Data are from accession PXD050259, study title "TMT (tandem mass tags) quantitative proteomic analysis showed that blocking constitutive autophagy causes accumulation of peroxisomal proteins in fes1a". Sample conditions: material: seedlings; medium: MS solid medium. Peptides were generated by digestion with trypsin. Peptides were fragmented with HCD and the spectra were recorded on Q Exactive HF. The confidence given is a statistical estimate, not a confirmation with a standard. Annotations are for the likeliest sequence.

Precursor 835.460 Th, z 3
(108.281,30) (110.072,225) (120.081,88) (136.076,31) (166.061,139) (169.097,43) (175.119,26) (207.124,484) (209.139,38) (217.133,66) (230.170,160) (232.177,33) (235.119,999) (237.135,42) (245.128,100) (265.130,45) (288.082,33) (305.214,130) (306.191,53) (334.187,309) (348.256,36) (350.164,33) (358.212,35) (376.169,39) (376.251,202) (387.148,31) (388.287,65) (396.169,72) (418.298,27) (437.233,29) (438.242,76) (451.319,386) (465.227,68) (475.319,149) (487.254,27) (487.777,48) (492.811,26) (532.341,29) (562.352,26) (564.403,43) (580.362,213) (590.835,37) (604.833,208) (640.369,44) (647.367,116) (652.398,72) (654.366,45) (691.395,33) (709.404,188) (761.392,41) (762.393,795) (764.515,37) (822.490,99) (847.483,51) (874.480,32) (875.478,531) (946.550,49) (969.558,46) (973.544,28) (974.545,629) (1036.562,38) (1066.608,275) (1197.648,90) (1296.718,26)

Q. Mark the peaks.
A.
* 110.072 = immonium H
* 120.081 = immonium F
* 207.124 = internal PH-28
* 209.139 = internal HV-28
* 217.133 = internal PF-28
* 235.119 = internal PH
* 237.135 = internal HV
* 245.128 = internal PF
* 288.082 = internal GDD
* 305.214 = cleaved tag
* 334.187 = internal VPH
* 348.256 = a(1)
* 358.212 = internal PFI
* 376.169 = internal MPF
* 376.251 = b(1)
* 387.148 = internal VGDD
* 451.319 = y(1)
* 465.227 = internal PHVM
* 475.319 = b(2)
* 487.254 = internal PFIE
* 532.341 = b(3)
* 562.352 = y(2)-18
* 580.362 = y(2)
* 604.833 = b(9)^2+
* 647.367 = b(4)
* 654.366 = b(10)^2+
* 691.395 = y(3)-18
* 709.404 = y(3)
* 762.393 = b(5)
* 822.490 = y(4)
* 847.483 = a(6)
* 875.478 = b(6)
* 946.550 = a(7)
* 969.558 = y(5)
* 974.545 = b(7)
* 1066.608 = y(6)
* 1197.648 = y(7)
* 1296.718 = y(8)

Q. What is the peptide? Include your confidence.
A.
1) [TMTpro]-AVGDDIVPHVMPFIEEK[TMTpro], 99%

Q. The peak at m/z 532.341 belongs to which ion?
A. The peak at m/z 532.341 belongs to b(3), i.e. the first 3 residues (AVG), charge 1+.

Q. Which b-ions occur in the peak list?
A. b1, b2, b3, b4, b5, b6, b7, b9 and b10.

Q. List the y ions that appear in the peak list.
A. y1, y2, y3, y4, y5, y6, y7 and y8.